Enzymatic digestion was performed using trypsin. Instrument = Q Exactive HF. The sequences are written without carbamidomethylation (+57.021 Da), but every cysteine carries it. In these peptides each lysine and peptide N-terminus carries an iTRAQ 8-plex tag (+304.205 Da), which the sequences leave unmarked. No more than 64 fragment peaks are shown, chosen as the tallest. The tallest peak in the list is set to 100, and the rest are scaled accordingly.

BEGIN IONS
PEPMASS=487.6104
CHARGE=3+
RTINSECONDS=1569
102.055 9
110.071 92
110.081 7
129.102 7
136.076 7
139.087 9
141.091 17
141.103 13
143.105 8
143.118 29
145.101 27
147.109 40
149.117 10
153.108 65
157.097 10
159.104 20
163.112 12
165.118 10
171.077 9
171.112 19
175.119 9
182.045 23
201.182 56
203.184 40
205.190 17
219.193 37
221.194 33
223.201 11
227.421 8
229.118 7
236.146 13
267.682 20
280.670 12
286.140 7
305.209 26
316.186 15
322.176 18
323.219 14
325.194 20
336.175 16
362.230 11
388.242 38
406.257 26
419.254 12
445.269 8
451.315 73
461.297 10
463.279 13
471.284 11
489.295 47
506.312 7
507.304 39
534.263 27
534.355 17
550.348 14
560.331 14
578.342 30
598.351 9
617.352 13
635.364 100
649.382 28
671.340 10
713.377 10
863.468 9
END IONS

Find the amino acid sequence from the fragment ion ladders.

At charge 3+, a precursor m/z of 487.6104 gives a neutral mass of 1459.809 Da.

y ladder, starting at 19.018 for water plus a proton, read from the C-terminus:
y1 451.315: +432.297 = K(+304.21)
y2 598.351: +147.036 = M(+15.99)
y3 713.377: +115.026 = D
Gap from the last y ion to MH+: 747.44 = an unread stretch

The b series goes from the N-terminus, and its starting value is a proton (1.007):
b1 406.257: +405.250 = T with the terminal +304.21
b2 507.304: +101.047 = T
b3 578.342: +71.038 = A
b4 635.364: +57.022 = G
b6 863.468: +228.104 = a gap (could be D + L/I, or E + V, or M + P, or N + N, in either order)
Beyond the last b ion, up to the whole peptide (MH+, less water): 579.34 = a gap (could be K(+304.21) + M(+15.99), in either order)

b 635.364 plus y 713.377 differs from the neutral mass plus two protons by 113.08 = L/I

Match: TTAGLDM[+15.9949]K, calculated mass 1459.817 Da. The masses do not tell L from I, so that choice is not read from the ladders.

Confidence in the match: 99%
Fragment matches: b4 = 635.364, y1 = 451.315, b2-H2O = 489.295, b2 = 507.304, b3 = 578.342, y3-CH4SO = 649.382, cleaved tag = 305.209, b1 = 406.257, y2-CH4SO = 534.355, a3 = 550.348, b3-H2O = 560.331, b4-H2O = 617.352, y3 = 713.377, y2 = 598.351, b6 = 863.468, GLD internal = 286.140